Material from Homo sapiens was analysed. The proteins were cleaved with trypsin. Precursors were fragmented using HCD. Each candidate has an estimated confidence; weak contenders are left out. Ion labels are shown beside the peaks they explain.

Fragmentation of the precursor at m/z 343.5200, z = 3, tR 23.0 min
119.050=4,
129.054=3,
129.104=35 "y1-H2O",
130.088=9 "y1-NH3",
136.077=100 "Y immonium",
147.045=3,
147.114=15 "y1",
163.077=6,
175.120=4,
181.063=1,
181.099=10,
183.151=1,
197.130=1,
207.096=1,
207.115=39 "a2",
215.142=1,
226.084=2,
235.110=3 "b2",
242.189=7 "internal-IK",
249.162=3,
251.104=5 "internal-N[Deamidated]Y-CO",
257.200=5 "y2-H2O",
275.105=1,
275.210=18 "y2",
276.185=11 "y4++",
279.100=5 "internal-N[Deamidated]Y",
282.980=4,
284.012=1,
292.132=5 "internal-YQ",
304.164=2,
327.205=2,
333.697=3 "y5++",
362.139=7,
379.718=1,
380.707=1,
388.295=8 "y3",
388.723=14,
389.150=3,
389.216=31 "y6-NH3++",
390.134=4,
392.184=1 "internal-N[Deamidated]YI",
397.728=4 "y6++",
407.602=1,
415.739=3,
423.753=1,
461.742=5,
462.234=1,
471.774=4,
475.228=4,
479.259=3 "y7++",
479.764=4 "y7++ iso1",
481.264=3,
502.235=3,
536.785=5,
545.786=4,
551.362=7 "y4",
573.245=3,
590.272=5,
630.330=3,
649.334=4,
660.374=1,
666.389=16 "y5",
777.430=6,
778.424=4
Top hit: AYQN[Deamidated]YIKK
Probability: 0.99
Formula: C48H73N11O14
Share of listed intensity explained: 70%
Species: Homo sapiens